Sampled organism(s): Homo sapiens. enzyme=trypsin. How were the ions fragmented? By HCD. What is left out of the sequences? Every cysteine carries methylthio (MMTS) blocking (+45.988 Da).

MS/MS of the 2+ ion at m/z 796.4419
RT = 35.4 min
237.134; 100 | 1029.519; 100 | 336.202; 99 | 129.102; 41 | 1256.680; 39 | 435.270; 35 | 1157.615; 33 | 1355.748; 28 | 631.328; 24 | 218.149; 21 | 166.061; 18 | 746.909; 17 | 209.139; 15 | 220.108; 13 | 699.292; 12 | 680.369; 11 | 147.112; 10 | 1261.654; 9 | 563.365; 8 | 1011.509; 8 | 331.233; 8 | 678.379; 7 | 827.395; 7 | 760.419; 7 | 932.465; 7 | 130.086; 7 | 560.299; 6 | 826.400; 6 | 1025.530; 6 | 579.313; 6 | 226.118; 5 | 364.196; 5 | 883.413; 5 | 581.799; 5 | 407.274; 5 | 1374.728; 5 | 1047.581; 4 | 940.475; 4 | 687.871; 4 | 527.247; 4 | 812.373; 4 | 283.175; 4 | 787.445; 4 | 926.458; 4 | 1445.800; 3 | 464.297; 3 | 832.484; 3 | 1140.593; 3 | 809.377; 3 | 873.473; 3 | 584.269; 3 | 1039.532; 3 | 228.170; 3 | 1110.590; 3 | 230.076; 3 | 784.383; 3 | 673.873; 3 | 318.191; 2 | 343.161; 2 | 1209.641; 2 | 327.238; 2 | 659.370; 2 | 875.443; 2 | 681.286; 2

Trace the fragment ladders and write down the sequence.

The precursor sits at m/z 796.4419 with charge 2+, so the neutral mass is 1590.869 Da.

Take water plus a proton (19.018) as the start and read the y series from the C-terminus:
y1 147.112: +128.094 = K
y2 218.149: +71.037 = A
y3 331.233: +113.084 = L/I
y5 560.299: +229.066 = perhaps D + N (order unknown)
y6 659.370: +99.071 = V
y7 760.419: +101.049 = T
y8 875.443: +115.024 = D
y9 932.465: +57.022 = G
y10 1029.519: +97.054 = P
y11 1157.615: +128.096 = K
y12 1256.680: +99.065 = V
y13 1355.748: +99.068 = V
From the end of the y ladder to the whole peptide (MH+): 236.13 = perhaps H + V (order unknown)

b-ion series, N-terminus onward, starting at 1.007 (a proton):
b2 237.134: +236.127 = perhaps H + V (order unknown)
b3 336.202: +99.068 = V
b4 435.270: +99.068 = V
b5 563.365: +128.095 = K
b ion 1261.654: +698.289 = a gap that this step does not resolve
b ion 1374.728: +113.074 = L/I
Remainder from the last b ion to MH+ minus water: 199.14 = perhaps A + K (order unknown)

That gives (236.127 Da)VVKPGDTV(229.066 Da)LAK; these steps do not settle the rest. Read L as L or I.

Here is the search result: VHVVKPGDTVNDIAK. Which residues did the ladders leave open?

The gap of 236.127 is VH, calculated 236.127.
The gap of 229.066 is ND, calculated 229.070.
Peptide mass: 1590.873 Da (calculated).

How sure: 99%
Peak assignments:
y1-H2O 129.102
y1-NH3 130.086
y1 147.112
a2 209.139
y2 218.149
internal VK 228.170
internal ND 230.076
b2 237.134
internal KPG 283.175
b3-H2O 318.191
internal VVK 327.238
y3 331.233
b3 336.202
internal NDI 343.161
a4 407.274
b4 435.270
internal HVVK 464.297
y5 560.299
b5 563.365
y11^2+ 579.313
internal PGDTVN 584.269
b12^2+ 631.328
y6 659.370
y13^2+ 678.379
b13^2+ 687.871
y14^2+ 746.909
y7 760.419
y8 875.443
y9 932.465
y10-H2O 1011.509
y10 1029.519
y11-NH3 1140.593
y11 1157.615
y12 1256.680
b12 1261.654
y13 1355.748
b13 1374.728